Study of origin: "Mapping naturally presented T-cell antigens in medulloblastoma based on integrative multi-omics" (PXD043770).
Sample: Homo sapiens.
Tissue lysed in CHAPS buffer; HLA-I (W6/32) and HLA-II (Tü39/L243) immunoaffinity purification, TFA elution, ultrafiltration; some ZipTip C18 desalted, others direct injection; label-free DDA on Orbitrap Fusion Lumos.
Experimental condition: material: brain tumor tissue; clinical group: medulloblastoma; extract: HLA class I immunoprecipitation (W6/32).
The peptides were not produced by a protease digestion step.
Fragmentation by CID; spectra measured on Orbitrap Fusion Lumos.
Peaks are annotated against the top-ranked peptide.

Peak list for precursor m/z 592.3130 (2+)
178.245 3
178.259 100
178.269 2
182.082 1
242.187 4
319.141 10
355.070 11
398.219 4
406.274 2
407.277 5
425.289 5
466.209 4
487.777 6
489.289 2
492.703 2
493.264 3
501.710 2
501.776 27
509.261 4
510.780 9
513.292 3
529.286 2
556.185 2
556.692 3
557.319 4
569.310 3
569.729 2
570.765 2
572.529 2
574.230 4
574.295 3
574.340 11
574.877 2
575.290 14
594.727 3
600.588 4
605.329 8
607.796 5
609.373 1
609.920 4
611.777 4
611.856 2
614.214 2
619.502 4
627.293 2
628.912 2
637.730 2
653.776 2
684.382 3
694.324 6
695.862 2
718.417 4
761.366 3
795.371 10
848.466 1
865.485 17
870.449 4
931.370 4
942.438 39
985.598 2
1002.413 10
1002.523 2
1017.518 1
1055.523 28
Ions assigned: y1 +Y 182.082, y2 +H 319.141, y3 +F 466.209, y5 +DI 694.324, y6 +T 795.371, y7 +F 942.438, y8 +I 1055.523, b2 +KI 242.187, b5 +FTD 605.329, b6 +I 718.417, b7 +F 865.485, b8++ +H 501.776, b7-NH3 848.466, b8-NH3++ 493.264, int(IFH) 398.219
Leading candidate: KIFTDIFHY
Match confidence: 0.99
Also possible: none in contention
PTMs: none
Theoretical neutral mass: 1182.6073 Da
Precursor error: +3.5 ppm
Bond coverage: 8 of 8
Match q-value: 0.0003
Observed mass: 1182.611 Da
Order taken from the database: none